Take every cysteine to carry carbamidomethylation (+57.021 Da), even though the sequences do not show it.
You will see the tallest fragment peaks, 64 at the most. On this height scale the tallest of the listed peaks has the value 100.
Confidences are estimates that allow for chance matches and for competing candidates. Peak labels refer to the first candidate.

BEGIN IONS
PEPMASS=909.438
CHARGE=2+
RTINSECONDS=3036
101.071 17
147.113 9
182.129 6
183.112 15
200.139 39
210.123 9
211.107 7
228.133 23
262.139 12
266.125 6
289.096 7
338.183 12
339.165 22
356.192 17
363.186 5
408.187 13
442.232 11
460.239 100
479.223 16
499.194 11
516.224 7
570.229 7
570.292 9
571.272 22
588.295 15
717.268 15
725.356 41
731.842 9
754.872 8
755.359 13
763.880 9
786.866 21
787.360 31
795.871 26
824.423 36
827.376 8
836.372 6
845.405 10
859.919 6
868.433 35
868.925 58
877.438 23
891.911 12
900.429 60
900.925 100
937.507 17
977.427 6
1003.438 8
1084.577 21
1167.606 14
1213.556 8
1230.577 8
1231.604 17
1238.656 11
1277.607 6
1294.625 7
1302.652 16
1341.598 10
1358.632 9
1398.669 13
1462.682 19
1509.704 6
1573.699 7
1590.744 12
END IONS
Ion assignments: 147.113: y1+ +K | 262.139: y2+ +D | 363.186: y3+ +T | 460.239: y4+ +P | 588.295: y5+ +Q | 725.356: y6+ +H | 824.423: y7+ +V | 937.507: y8+ +I | 1084.577: y9+ +F | 1231.604: y10+ +M(ox) | 1302.652: y11+ +A | 1462.682: y12+ +C | 731.842: y12++ | 1590.744: y13+ +Q | 795.871: y13++ | 845.405: y14++ +V | 228.133: b2+ +QV | 356.192: b3+ +Q | 516.224: b4+ +C | 1230.577: b10+ | 1358.632: b11+ +Q | 442.232: y4-H2O+ | 570.292: y5-H2O+ | 571.272: y5-NH3+ | 1167.606: y10-CH4SO+ | 1238.656: y11-CH4SO+ | 1573.699: y13-NH3+ | 786.866: y13-H2O++ | 787.360: y13-NH3++ | 210.123: b2-H2O+ | 211.107: b2-NH3+ | 338.183: b3-H2O+ | 339.165: b3-NH3+ | 499.194: b4-NH3+ | 570.229: b5-NH3+ | 717.268: b6-NH3+ | 977.427: b8-NH3+ | 1213.556: b10-NH3+ | 1294.625: b11-CH4SO+ | 1341.598: b11-NH3+ | 827.376: b14-H2O++ | 101.071: a1+ | 200.139: a2+ | 877.438: precursor-CH4SO++ | 900.429: precursor-H2O++ | 900.925: precursor-NH3++ | 266.125: internal HQ | 289.096: internal QC
Best candidate: QVQCAM(ox)FIVHQPTDK (secure, 99%)
PTMs: oxidation on M6; Calculated mass: 1816.8600 Da; Intensity explained: 80%; Bonds covered: 14 of 14; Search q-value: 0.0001; Protein match: Ribulose bisphosphate carboxylase small subunit, chloroplastic (RBCS, A0A176WD83); Location: 168-182; Protein's organism: Marchantia polymorpha; Measured neutral mass: 1816.861 Da; Residues the ladder does not order: none

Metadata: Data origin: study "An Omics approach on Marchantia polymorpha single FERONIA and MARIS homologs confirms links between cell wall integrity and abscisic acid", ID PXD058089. In terms of species, the sample is from Marchantia polymorpha. Experimental condition: run type: fraction series; material: thallus with rhizoids; pooled conditions: Tak-1, Tak-2, Mpfer-1, Mpmri-1; extract: strong cation exchange fractionation; fraction: SCX fraction 7. Proteolytic enzyme: trypsin. For these measurements the instrument was Q Exactive Plus and fragmentation was done by HCD.